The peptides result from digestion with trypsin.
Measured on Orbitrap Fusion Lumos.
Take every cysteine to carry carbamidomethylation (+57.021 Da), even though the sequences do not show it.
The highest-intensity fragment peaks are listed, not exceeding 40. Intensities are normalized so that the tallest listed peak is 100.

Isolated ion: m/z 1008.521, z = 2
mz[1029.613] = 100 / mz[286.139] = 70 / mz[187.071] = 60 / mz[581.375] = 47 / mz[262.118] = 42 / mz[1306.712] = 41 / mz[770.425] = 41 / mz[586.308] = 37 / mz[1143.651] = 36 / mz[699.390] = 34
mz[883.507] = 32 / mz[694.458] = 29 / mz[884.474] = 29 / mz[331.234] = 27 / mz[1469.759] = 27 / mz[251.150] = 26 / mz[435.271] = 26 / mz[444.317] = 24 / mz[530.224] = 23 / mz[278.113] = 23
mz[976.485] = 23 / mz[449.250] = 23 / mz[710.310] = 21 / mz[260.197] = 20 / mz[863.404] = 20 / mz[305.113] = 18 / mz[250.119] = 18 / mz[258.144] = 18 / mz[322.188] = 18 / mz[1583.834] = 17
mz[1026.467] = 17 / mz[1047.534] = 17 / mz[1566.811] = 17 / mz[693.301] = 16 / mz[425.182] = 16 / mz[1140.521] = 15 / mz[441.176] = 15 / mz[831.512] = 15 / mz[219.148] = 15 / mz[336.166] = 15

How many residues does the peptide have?
17 residues in total.

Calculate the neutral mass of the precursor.
Multiplying (m/z − 1.00728) by 2 gives a neutral mass of 2015.027 Da.

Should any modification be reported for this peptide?
No.

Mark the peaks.
b2: 187.071
int(NY-CO): 250.119
int(HL): 251.150
a3: 258.144
y2: 260.197
int(FN): 262.118
int(NY): 278.113
b3: 286.139
int(HLA): 322.188
y3: 331.234
int(PTH): 336.166
int(FNY): 425.182
int(LHLA): 435.271
int(NYY): 441.176
y4: 444.317
int(PTHL): 449.250
b5-NH3: 530.224
y5: 581.375
int(PTHLH): 586.308
y6: 694.458
int(PTHLHL): 699.390
b6: 710.310
y7: 831.512
y9: 1029.613
y10: 1143.651
y11: 1306.712
y13-NH3: 1566.811
y13: 1583.834

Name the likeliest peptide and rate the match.
GEVFNYYNPTHLHLAIK 99%

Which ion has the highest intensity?
m/z 1029.613 is due to y9, that is, the last 9 residues (PTHLHLAIK), charge 1+.

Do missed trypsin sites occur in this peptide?
None.

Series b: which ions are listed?
b2, b3 and b6.